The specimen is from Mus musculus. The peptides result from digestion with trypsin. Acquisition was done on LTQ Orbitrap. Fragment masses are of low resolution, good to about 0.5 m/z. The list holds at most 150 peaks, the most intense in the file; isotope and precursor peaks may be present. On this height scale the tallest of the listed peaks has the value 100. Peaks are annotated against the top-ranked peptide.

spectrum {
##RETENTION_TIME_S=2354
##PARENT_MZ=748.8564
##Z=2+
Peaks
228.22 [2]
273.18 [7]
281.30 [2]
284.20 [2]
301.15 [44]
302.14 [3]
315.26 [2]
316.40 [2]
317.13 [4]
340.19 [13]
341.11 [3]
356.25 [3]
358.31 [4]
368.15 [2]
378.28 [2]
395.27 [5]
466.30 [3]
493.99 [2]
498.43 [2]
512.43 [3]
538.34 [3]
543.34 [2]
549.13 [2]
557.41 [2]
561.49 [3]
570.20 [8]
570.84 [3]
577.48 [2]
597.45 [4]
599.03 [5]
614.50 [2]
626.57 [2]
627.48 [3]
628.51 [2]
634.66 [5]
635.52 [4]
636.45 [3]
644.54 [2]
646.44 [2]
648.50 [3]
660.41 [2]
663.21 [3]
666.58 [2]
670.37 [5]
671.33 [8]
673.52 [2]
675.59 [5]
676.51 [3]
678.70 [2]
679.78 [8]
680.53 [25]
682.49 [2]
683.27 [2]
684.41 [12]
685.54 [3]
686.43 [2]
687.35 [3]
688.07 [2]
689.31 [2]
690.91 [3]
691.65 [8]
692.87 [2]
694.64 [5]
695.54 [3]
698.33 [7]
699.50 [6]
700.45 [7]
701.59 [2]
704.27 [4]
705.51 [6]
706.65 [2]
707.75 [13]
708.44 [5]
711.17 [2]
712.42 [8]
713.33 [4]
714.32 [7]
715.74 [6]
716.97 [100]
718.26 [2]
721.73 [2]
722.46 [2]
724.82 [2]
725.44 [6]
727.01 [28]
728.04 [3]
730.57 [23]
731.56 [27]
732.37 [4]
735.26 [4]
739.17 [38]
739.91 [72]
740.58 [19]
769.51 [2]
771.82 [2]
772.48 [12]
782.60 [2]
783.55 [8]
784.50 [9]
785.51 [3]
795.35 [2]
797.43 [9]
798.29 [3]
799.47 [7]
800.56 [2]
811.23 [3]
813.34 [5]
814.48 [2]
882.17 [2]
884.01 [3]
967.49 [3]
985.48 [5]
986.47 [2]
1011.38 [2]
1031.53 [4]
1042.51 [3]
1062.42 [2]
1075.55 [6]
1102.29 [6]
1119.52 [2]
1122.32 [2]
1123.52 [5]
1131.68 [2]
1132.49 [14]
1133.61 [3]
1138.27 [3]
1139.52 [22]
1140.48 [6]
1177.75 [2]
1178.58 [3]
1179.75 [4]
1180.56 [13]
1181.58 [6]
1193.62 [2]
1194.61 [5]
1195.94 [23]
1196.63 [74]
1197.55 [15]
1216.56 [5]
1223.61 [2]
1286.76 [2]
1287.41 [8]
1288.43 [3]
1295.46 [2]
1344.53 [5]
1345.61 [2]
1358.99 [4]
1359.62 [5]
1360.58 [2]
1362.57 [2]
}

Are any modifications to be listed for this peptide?
Yes: oxidation on M9 and a heavy SILAC label on K14.

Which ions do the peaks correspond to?
273.18	a2
281.30	y3
301.15	b2
340.19	b3-H2O
395.27	y4
466.30	y5
570.20	y11 2+
670.37	a6
680.53	y13 2+
698.33	b6
700.45	y7
701.59	y7 13C
739.91	parent-H2O 2+
797.43	b7
798.29	b7 13C
799.47	y8
800.56	y8 13C
967.49	y9-H2O
985.48	y9
986.47	y9 13C
1031.53	b9
1042.51	y10
1139.52	y11
1140.48	y11 13C
1178.58	y12-H2O
1196.63	y12
1197.55	y12 13C
1216.56	b11
1344.53	b13
1345.61	b13 13C
1359.62	y13
1360.58	y13 13C

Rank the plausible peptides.
HYGPGWVSM[Oxidation]ANAGK[Label:13C(6)], probability 90%; or HYGPGW[Oxidation]VSMANAGK[Label:13C(6)], probability 10%
The peaks do not settle the modification site.

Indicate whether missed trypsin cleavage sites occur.
No site was missed.

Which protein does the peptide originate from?
Peptidyl-prolyl cis-trans isomerase B (Ppib, P24369), residues 132 to 145.

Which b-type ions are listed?
b2, b6, b7, b9, b11 and b13.